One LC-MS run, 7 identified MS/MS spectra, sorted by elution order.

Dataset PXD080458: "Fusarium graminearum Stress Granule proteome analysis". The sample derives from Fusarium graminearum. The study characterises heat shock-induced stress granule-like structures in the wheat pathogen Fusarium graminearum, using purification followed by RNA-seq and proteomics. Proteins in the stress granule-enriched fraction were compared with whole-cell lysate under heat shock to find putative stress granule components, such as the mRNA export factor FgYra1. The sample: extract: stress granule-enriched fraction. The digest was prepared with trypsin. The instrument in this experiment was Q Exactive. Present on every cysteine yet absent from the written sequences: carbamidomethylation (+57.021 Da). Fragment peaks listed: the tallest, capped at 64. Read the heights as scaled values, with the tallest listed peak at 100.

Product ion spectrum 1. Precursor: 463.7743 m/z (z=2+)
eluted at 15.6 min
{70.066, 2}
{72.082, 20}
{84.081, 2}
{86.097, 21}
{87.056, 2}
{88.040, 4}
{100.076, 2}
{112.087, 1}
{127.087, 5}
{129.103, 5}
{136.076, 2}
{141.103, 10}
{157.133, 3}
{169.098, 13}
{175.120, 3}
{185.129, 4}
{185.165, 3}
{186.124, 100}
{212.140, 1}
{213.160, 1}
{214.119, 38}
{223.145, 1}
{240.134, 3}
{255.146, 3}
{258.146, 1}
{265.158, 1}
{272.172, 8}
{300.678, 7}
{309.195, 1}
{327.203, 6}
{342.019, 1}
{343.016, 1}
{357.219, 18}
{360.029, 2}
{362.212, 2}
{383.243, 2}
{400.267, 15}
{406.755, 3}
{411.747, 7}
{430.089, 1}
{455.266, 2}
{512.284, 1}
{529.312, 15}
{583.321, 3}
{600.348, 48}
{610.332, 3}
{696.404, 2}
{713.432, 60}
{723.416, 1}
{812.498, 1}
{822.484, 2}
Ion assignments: 175.120 is y1 +R, 272.172 is y2 +P, 400.267 is y3 +K, 529.312 is y4 +E, 265.158 is y4^2+, 600.348 is y5 +A, 300.678 is y5^2+, 713.432 is y6 +L, 357.219 is y6^2+, 812.498 is y7 +V, 406.755 is y7^2+, 214.119 is b2 +NV, 327.203 is b3 +L, 255.146 is y2-NH3, 383.243 is y3-NH3, 512.284 is y4-NH3, 583.321 is y5-NH3, 696.404 is y6-NH3, 309.195 is b3-H2O, 87.056 is a1, 186.124 is a2, 455.266 is p-NH3^2+, 157.133 is internal-LA-CO, 185.129 is internal-LA, 185.165 is internal-VL-CO, 213.160 is internal-VL, 240.134 is internal-EK-H2O, 258.146 is internal-EK, 70.066 is Imm-P, 72.082 is Imm-V, 84.081 is Imm-K-NH3, 86.097 is Imm-L/I, 112.087 is Imm-R-NH3
Best match: NVLAEKPR, firm

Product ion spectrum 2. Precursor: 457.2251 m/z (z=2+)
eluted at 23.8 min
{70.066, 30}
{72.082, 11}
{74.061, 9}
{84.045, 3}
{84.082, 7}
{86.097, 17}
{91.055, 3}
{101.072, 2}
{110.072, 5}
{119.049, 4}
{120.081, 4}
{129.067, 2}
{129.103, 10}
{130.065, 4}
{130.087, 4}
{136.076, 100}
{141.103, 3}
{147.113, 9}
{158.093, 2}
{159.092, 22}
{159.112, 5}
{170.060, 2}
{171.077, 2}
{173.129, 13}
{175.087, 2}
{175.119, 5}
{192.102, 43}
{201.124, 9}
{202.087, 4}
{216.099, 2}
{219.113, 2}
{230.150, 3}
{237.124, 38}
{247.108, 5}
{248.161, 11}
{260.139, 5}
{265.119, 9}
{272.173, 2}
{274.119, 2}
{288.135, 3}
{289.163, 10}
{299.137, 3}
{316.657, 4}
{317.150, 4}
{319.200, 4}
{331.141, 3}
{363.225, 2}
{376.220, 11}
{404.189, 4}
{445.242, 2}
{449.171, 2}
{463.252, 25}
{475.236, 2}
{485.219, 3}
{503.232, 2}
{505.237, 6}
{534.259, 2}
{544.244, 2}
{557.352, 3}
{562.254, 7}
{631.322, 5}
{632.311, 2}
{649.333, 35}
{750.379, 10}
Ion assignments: 147.113 is y1 +K, 248.161 is y2 +T, 319.200 is y3 +A, 376.220 is y4 +G, 463.252 is y5 +S, 649.333 is y6 +W, 750.379 is y7 +T, 265.119 is b2 +YT, 129.103 is y1-H2O, 130.087 is y1-NH3, 230.150 is y2-H2O, 445.242 is y5-H2O, 631.322 is y6-H2O, 632.311 is y6-NH3, 316.657 is y6-NH3^2+, 247.108 is b2-H2O, 237.124 is a2, 101.072 is internal-GA-CO, 129.067 is internal-GA, 216.099 is internal-SGA, 260.139 is internal-TW-CO, 274.119 is internal-WS, 288.135 is internal-TW, 331.141 is internal-WSG, 74.061 is Imm-T, 84.082 is Imm-K-NH3, 136.076 is Imm-Y, 159.092 is Imm-W
Best match: YTWSGATK, firm

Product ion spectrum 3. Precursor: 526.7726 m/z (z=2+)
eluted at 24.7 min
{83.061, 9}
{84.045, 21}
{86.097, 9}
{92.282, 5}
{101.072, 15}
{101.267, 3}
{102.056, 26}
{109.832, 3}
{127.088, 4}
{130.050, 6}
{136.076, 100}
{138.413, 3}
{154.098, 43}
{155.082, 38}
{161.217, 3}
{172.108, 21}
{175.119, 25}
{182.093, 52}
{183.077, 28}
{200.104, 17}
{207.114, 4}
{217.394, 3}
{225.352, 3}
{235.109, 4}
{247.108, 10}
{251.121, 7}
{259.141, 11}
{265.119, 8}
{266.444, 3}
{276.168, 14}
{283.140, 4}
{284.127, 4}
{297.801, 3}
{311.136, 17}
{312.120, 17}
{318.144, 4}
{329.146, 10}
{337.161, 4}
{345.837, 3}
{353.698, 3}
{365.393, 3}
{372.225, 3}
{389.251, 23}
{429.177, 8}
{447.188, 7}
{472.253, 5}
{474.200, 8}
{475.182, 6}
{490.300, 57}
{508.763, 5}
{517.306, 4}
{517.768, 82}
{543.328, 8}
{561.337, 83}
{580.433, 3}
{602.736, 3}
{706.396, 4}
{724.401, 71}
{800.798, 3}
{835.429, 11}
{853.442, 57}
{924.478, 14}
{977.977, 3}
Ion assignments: 175.119 is y1 +R, 276.168 is y2 +T, 389.251 is y3 +L, 490.300 is y4 +T, 561.337 is y5 +A, 724.401 is y6 +Y, 853.442 is y7 +E, 924.478 is y8 +A, 200.104 is b2 +QA, 329.146 is b3 +E, 259.141 is y2-NH3, 372.225 is y3-NH3, 543.328 is y5-H2O, 706.396 is y6-H2O, 353.698 is y6-H2O^2+, 835.429 is y7-H2O, 182.093 is b2-H2O, 183.077 is b2-NH3, 311.136 is b3-H2O, 312.120 is b3-NH3, 474.200 is b4-H2O, 475.182 is b4-NH3, 101.072 is a1, 172.108 is a2, 517.768 is p-H2O^2+, 207.114 is internal-YA-CO, 235.109 is internal-YA, 84.045 is Imm-E-H2O, 86.097 is Imm-L/I, 102.056 is Imm-E, 136.076 is Imm-Y
Best match: QAEYATLTR, firm

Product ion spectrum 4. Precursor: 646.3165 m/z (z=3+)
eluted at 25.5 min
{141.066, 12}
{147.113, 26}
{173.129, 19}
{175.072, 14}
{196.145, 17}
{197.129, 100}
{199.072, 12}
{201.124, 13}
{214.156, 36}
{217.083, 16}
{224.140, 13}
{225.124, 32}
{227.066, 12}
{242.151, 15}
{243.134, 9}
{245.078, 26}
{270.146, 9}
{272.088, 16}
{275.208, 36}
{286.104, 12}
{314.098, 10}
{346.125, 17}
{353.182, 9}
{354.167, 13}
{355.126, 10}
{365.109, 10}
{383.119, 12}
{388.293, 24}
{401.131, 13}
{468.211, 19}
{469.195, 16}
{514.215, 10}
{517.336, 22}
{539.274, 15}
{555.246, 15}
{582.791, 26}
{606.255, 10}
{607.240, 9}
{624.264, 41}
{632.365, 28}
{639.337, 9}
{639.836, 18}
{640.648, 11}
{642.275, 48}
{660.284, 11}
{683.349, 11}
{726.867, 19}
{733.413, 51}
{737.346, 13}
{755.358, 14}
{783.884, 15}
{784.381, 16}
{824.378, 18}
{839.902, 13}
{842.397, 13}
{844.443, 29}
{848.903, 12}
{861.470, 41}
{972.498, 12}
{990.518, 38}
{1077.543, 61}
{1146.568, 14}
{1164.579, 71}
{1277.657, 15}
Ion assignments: 147.113 is y1 +K, 275.208 is y2 +K, 388.293 is y3 +I, 517.336 is y4 +E, 632.365 is y5 +D, 733.413 is y6 +T, 861.470 is y7 +Q, 990.518 is y8 +E, 1077.543 is y9 +S, 539.274 is y9^2+, 1164.579 is y10 +S, 582.791 is y10^2+, 1277.657 is y11 +L, 639.337 is y11^2+, 783.884 is y14^2+ +DSS, 242.151 is b2 +QL, 660.284 is b6, 844.443 is y7-NH3, 972.498 is y8-H2O, 1146.568 is y10-H2O, 839.902 is y15-NH3^2+, 224.140 is b2-H2O, 225.124 is b2-NH3, 353.182 is b3-H2O, 354.167 is b3-NH3, 468.211 is b4-H2O, 469.195 is b4-NH3, 555.246 is b5-H2O, 642.275 is b6-H2O, 755.358 is b7-H2O, 842.397 is b8-H2O, 214.156 is a2, 640.648 is p-NH3^3+, 173.129 is internal-SL-CO, 175.072 is internal-SS, 199.072 is internal-SE-H2O, 201.124 is internal-SL, 217.083 is internal-SE, 227.066 is internal-ED-H2O, 243.134 is internal-LE, 245.078 is internal-ED, 346.125 is internal-TDE, 784.381 is y14^2+ isotope
Best match: QLEDSSLSSEQTDEIKK, firm

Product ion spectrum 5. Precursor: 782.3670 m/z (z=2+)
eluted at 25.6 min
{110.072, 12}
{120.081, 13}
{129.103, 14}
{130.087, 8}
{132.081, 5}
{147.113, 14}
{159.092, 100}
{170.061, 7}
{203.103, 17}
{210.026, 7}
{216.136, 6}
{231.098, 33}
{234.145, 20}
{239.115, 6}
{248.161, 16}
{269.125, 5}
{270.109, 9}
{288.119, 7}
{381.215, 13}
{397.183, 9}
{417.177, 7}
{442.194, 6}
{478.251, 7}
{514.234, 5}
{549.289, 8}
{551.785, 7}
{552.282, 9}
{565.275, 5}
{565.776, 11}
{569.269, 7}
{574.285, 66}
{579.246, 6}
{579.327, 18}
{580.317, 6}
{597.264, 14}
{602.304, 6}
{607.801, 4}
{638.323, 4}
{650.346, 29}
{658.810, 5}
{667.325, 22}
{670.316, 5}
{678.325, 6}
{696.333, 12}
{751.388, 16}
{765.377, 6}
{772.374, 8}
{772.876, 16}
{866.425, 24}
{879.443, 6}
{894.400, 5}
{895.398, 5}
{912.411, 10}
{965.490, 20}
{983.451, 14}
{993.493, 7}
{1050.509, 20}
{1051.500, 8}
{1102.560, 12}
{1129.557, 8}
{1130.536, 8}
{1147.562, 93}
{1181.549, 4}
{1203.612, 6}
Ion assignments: 147.113 is y1 +K, 248.161 is y2 +T, 478.251 is y4 +TE, 549.289 is y5 +A, 751.388 is y7 +TT, 879.443 is y8 +Q, 993.493 is y9 +N, 1050.509 is y10 +G, 1147.562 is y11 +P, 574.285 is y11^2+, 667.325 is y12^2+ +W, 231.098 is b2 +TE, 417.177 is b3 +W, 514.234 is b4 +P, 129.103 is y1-H2O, 130.087 is y1-NH3, 1129.557 is y11-H2O, 1130.536 is y11-NH3, 565.275 is y11-H2O^2+, 565.776 is y11-NH3^2+, 658.810 is y12-NH3^2+, 203.103 is a2, 269.125 is internal-PGN, 397.183 is internal-PGNQ, 159.092 is Imm-W
Best match: TEWPGNQTTATETK, firm

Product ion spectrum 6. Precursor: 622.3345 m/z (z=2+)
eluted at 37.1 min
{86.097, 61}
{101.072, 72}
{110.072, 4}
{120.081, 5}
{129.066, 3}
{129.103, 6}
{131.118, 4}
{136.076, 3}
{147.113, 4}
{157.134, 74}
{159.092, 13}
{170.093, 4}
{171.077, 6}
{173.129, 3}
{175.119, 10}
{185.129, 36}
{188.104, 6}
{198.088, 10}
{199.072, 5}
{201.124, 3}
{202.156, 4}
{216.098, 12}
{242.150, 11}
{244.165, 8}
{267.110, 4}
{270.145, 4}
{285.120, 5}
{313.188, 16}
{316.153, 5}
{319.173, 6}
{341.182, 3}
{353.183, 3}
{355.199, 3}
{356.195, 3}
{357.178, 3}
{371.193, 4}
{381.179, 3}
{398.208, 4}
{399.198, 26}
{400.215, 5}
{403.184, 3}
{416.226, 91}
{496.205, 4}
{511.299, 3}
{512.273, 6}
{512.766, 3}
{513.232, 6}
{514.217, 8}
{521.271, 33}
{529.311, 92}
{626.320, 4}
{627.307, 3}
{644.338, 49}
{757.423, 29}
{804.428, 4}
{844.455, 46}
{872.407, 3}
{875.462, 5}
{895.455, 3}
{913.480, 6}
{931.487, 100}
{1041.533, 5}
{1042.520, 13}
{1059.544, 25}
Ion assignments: 175.119 is y1 +R, 319.173 is y3 +GS, 416.226 is y4 +P, 529.311 is y5 +L, 644.338 is y6 +D, 757.423 is y7 +L, 844.455 is y8 +S, 931.487 is y9 +S, 1059.544 is y10 +Q, 185.129 is b2 +AL, 313.188 is b3 +Q, 399.198 is y4-NH3, 511.299 is y5-H2O, 627.307 is y6-NH3, 913.480 is y9-H2O, 1041.533 is y10-H2O, 1042.520 is y10-NH3, 521.271 is y10-H2O^2+, 157.134 is a2, 173.129 is internal-SL-CO, 188.104 is internal-QS-CO, 198.088 is internal-QS-H2O, 201.124 is internal-SL, 216.098 is internal-QS, 242.150 is internal-LQ, 316.153 is internal-SLD, 355.199 is internal-LPGS, 403.184 is internal-SSLD, 86.097 is Imm-L/I, 101.072 is Imm-Q
Best match: ALQSSLDLPGSR, firm

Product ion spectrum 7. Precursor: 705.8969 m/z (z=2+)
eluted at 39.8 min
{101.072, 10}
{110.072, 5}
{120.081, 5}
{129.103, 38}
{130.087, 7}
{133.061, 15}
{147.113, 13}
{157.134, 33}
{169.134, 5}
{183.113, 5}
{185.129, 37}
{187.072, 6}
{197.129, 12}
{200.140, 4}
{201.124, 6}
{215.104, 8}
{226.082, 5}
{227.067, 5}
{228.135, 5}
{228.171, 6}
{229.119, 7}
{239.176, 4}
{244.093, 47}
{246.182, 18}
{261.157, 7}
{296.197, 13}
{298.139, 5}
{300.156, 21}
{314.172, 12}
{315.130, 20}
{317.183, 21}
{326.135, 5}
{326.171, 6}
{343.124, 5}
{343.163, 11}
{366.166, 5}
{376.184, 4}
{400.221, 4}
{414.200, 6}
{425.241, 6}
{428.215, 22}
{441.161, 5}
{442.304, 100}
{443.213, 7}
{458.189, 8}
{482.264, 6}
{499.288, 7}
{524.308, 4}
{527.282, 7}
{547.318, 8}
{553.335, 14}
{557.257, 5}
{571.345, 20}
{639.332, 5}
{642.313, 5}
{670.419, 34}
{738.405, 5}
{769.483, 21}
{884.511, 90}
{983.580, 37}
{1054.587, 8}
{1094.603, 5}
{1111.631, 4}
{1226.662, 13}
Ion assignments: 147.113 is y1 +K, 246.182 is y2 +V, 442.304 is y4 +PV, 571.345 is y5 +E, 670.419 is y6 +V, 769.483 is y7 +V, 884.511 is y8 +D, 983.580 is y9 +V, 1111.631 is y10 +Q, 1226.662 is y11 +D, 185.129 is b2 +LA, 300.156 is b3 +D, 428.215 is b4 +Q, 527.282 is b5 +V, 642.313 is b6 +D, 129.103 is y1-H2O, 130.087 is y1-NH3, 228.171 is y2-H2O, 553.335 is y5-H2O, 1094.603 is y10-NH3, 547.318 is y10-H2O^2+, 157.134 is a2, 400.221 is a4, 499.288 is a5, 169.134 is internal-PV-CO, 187.072 is internal-AD, 197.129 is internal-PV, 200.140 is internal-QV-CO, 201.124 is internal-VE-CO, 215.104 is internal-VD, 228.135 is internal-QV, 229.119 is internal-VE, 244.093 is internal-DQ, 296.197 is internal-PVV, 314.172 is internal-VDV, 315.130 is internal-ADQ, 326.171 is internal-VEP, 343.163 is internal-DQV, 414.200 is internal-ADQV, 425.241 is internal-VVEP, 443.213 is internal-DVVE, 458.189 is internal-DQVD, 101.072 is Imm-Q
Best match: LADQVDVVEPVVK, firm